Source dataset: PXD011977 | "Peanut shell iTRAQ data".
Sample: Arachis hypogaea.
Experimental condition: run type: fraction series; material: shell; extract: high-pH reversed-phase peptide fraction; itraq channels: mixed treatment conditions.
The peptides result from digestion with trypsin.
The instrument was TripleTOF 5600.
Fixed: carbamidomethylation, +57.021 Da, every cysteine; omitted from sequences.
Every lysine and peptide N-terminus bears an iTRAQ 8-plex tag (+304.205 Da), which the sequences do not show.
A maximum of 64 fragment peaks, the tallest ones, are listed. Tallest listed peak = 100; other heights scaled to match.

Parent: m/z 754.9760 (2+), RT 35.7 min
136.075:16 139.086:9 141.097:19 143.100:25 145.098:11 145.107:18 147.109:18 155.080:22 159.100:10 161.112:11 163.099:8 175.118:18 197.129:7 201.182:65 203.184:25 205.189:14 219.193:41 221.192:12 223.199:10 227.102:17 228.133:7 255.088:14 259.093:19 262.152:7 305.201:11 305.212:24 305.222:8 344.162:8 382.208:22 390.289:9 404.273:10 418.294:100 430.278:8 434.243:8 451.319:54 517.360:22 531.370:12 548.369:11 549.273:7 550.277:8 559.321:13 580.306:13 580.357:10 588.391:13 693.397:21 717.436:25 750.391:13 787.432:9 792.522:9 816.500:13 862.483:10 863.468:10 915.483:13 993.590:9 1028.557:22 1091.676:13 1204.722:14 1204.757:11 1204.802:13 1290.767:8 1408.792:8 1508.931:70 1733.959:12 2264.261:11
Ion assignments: 451.319 -> y1 +K | 580.357 -> y2 +E | 792.522 -> y4 +VL | 1091.676 -> y7 +VAE | 418.294 -> b1 +L | 517.360 -> b2 +V | 588.391 -> b3 +A | 717.436 -> b4 +E | 816.500 -> b5 +V | 1508.931 -> prec | 305.212 -> cleaved tag
Match: LVAEVLEK - 99%
Chemical formula: C55[13C]14H121N15[15N]2O19
Theoretical neutral mass: 1507.9435 Da
Precursor mass error: -4.0 ppm
Bond coverage: 7 of 7
Neutral mass: 1507.937 Da
Order taken from the database: none